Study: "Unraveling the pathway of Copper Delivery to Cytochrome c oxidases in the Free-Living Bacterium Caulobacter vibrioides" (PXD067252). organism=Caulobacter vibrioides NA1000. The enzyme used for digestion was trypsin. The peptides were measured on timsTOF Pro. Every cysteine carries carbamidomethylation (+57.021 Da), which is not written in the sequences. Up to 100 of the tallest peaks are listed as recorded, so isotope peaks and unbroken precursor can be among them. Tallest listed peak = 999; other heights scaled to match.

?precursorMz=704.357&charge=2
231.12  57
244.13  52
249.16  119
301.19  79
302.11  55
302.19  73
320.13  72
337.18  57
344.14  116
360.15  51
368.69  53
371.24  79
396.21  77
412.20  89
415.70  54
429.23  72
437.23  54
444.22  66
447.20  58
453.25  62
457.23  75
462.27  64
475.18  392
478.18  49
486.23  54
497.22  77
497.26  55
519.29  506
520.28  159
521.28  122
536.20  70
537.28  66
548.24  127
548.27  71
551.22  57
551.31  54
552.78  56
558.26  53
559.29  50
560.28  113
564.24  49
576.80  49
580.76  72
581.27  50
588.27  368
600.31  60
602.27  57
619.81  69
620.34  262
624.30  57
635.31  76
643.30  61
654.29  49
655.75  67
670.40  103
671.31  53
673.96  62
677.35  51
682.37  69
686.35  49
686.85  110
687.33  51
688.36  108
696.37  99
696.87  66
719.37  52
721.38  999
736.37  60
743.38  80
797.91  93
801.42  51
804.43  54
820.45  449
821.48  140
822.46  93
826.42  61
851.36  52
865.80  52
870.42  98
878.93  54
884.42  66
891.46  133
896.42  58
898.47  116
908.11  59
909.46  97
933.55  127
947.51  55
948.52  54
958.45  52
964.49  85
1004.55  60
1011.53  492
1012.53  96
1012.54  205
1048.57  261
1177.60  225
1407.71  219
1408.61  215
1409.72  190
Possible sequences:
* MVEDIVTTGLSSR (confidence 0.99)
Formula: C58H102N16O22S | Monoisotopic mass: 1406.7075 Da | Bonds covered: 8 of 12 | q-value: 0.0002 | Protein: Orotate phosphoribosyltransferase (pyrE, B8H621) | Cleavage: one end was not made by the enzyme
What each peak is:
462.27 y4
519.29 y5 +G
620.34 y6 +T
721.38 y7 +T
820.45 y8 +V
933.55 y9 +I
1048.57 y10 +D
1177.60 y11 +E
231.12 b2 +MV
360.15 b3 +E
475.18 b4 +D
588.27 b5 +I
687.33 b6 +V
560.28 a5
1407.71 precursor
429.23 int DIVT
457.23 int VEDI